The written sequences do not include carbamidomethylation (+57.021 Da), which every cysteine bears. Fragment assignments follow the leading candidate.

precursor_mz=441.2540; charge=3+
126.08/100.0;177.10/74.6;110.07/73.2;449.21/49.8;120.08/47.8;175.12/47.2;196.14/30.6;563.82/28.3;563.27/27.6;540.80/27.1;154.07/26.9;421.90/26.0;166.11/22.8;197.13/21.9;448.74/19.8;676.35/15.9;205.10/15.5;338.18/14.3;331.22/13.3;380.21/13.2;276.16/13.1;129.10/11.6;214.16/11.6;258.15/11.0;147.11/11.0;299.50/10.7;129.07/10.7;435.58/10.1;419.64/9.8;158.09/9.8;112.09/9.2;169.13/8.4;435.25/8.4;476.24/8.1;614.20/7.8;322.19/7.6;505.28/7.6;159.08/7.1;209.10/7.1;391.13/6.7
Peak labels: 110.07 is immonium H, 175.12 is y1, 540.80 is y9++, 166.11 is y2++, 448.74 is y7++, 331.22 is y2, 380.21 is y6++, 214.16 is a2, 435.58 is precursor-NH3+++, 158.09 is y1-NH3, 112.09 is immonium R-NH3, 435.25 is precursor-H2O+++, 322.19 is ALH internal, 505.28 is y8++
Top hit: QIALHAELDRR 99%
Calculated mass: 1320.7262 Da
From protein: Adaptor protein, phosphotyrosine interacting with PH domain and leucine zipper 1 (APPL1, A0ABI7ZPM7)
Species: Felis catus
Measured neutral mass: 1320.740 Da
Order taken from the database: Q1-I2, A6-D9

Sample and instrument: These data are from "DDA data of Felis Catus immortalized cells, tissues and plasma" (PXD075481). The sample under study is from Felis catus. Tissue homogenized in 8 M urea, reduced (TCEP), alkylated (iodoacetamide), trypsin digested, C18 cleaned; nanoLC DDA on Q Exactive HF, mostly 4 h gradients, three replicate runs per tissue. Sample conditions: material: brain tissue; health: healthy. Enzymatic digestion was performed using trypsin. Spectra were acquired by HCD fragmentation; the instrument was Q Exactive HF.